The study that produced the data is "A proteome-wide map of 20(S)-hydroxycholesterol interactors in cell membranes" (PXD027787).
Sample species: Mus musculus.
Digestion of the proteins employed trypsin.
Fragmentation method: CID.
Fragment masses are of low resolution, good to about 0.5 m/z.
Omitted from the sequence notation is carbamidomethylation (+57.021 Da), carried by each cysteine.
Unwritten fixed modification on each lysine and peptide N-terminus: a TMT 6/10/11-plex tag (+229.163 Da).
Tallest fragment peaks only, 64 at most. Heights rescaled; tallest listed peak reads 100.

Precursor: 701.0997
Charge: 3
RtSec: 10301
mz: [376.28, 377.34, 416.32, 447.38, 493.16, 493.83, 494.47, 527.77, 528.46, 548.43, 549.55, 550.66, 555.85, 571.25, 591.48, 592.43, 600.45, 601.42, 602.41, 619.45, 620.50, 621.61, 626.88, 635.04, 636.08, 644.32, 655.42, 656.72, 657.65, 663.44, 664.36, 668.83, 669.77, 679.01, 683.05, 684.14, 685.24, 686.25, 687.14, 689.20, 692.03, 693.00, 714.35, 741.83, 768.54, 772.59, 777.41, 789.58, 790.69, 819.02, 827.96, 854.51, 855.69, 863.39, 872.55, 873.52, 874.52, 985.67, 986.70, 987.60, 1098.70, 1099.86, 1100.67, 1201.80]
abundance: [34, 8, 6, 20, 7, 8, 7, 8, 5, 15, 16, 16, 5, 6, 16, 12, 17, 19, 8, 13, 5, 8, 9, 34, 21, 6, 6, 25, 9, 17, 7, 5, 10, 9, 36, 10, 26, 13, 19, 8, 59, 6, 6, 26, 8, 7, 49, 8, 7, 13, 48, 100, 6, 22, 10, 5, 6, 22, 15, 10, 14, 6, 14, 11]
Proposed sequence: GLVAVVTGGASGLGLATAK isolated at M+1, probability 0.90; alternatively AFRNIPGITLLNVSK, probability 0.05
Different peptides fit this precursor.
PTMs: only the fixed ones; Molecular formula: C88[13C]8H168N22[15N]2O27; Backbone bonds with an ion: 7 of 18; Measured neutral mass: 2100.277 Da (M+1 peak); Residues the ladder does not order: G1-V6, T7-L13
Peak identities (first sequence):
376.28 y1
377.34 y1 M+1
447.38 y2
548.43 y3
601.42 y4-H2O
619.45 y4
620.50 y4 M+1
656.72 b13++
685.24 b14++
741.83 b15++
768.54 b6
772.59 y6-NH3
777.41 b16++
789.58 y6
827.96 b17++
863.39 b18++